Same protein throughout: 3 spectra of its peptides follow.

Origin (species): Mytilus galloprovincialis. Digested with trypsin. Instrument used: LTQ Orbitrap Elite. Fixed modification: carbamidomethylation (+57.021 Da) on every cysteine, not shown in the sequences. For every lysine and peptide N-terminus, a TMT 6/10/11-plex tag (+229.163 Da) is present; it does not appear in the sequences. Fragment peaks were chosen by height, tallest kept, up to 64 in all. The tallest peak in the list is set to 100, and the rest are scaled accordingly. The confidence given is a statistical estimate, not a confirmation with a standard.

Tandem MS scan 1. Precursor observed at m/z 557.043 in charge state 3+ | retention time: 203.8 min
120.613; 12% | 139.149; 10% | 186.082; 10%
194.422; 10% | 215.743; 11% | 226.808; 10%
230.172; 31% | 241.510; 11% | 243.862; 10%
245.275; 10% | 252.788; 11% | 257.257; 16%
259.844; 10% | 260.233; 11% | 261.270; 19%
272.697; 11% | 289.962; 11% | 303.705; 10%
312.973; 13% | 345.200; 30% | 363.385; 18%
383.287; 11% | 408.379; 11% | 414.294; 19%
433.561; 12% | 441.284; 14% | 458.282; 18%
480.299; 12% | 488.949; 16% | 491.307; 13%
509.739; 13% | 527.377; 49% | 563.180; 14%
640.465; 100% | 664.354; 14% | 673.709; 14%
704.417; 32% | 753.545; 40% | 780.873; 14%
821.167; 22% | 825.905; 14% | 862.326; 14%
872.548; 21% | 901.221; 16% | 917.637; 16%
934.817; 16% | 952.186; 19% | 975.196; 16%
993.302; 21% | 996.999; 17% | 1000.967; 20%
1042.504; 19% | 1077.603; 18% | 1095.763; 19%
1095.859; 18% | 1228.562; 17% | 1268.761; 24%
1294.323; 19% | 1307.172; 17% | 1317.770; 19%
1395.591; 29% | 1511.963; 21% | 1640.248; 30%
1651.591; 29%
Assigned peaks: 491.31: y(2) +DK | 704.42: y(5) +GGV | 414.29: b(2) +AL | 527.38: b(3) +L | 640.47: b(4) +L | 753.55: b(5) +L | 230.17: cleaved tag
Candidates, best first:
#1 ALLLLLVGGVDK (prob. 99%)

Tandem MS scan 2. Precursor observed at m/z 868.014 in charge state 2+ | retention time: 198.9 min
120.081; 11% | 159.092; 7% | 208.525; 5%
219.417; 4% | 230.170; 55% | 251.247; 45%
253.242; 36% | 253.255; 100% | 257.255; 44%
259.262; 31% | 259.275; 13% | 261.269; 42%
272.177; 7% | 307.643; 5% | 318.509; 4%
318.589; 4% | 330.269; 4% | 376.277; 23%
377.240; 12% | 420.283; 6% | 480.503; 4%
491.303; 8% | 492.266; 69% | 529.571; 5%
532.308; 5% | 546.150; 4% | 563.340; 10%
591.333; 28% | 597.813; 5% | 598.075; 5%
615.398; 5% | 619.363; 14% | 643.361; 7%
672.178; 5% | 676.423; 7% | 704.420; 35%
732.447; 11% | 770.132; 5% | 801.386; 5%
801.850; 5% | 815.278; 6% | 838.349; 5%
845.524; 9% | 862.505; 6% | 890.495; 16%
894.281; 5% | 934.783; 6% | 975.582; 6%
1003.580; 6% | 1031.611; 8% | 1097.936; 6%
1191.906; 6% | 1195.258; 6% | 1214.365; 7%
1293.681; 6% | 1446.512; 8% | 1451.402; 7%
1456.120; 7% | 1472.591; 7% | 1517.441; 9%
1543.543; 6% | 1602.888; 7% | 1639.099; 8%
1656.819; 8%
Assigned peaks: 376.28: y(1) +K | 491.30: y(2) +D | 619.36: y(3) +Q | 732.45: y(4) +I | 845.52: y(5) +L | 1031.61: y(6) +W | 377.24: b(1) +F | 492.27: b(2) +D | 591.33: b(3) +V | 704.42: b(4) +L | 890.50: b(5) +W | 1003.58: b(6) +L | 563.34: a(3) | 676.42: a(4) | 862.51: a(5) | 975.58: a(6) | 120.08: immonium F | 159.09: immonium W | 230.17: cleaved tag
Candidates, best first:
#1 FDVLWLIQDK (prob. 99%)

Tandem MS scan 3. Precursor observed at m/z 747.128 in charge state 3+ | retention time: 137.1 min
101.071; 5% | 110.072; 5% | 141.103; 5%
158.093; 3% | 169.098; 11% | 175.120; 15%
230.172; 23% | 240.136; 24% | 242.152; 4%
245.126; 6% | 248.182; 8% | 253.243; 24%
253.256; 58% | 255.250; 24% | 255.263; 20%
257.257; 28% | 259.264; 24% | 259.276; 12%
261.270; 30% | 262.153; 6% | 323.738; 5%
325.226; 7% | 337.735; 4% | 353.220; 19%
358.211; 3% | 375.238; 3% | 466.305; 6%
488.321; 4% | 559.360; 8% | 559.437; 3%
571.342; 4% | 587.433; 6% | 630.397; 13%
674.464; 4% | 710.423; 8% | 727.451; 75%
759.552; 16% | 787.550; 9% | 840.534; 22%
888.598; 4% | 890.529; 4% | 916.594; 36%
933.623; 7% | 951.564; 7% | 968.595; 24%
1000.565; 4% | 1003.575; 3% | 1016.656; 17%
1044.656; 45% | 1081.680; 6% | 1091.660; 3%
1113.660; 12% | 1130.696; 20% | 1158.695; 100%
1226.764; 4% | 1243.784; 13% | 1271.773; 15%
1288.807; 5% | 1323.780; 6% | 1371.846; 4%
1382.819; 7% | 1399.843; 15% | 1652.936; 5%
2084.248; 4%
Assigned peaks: 175.12: y(1) +R | 262.15: y(2) +S | 375.24: y(3) +L | 488.32: y(4) +L | 559.36: y(5) +A | 630.40: y(6) +A | 727.45: y(7) +P | 840.53: y(8) +L | 968.60: y(9) +Q | 1081.68: y(10) +I | 1323.78: y(12) +QN | 1652.94: y(15) +SLE | 587.43: b(1) +K | 674.46: b(2) +S | 337.74: b(2)++ | 787.55: b(3) +L | 916.59: b(4) +E | 1044.66: b(5) +Q | 1158.70: b(6) +N | 1271.77: b(7) +I | 1399.84: b(8) +Q | 158.09: y(1)-NH3 | 245.13: y(2)-NH3 | 358.21: y(3)-NH3 | 710.42: y(7)-NH3 | 951.56: y(9)-NH3 | 571.34: b(6)-NH3++ | 1382.82: b(8)-NH3 | 559.44: a(1) | 759.55: a(3) | 888.60: a(4) | 1016.66: a(5) | 1130.70: a(6) | 1243.78: a(7) | 1371.85: a(8) | 141.10: int PA-CO | 169.10: int PA | 240.14: int PAA | 242.15: int IQ | 353.22: int LPAA | 466.31: int PAALL | 101.07: immonium Q | 230.17: cleaved tag
Candidates, best first:
#1 KSLEQNIQLPAALLSR (prob. 99%)

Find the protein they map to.
DNA replication licensing factor MCM7 (MCM7, A0A8B6GN57).

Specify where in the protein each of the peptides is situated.
ALLLLLVGGVDK (355-366), KSLEQNIQLPAALLSR (501-516), FDVLWLIQDK (517-526).

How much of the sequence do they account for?
The sequence coverage is 38 of 723 residues, equal to 5%.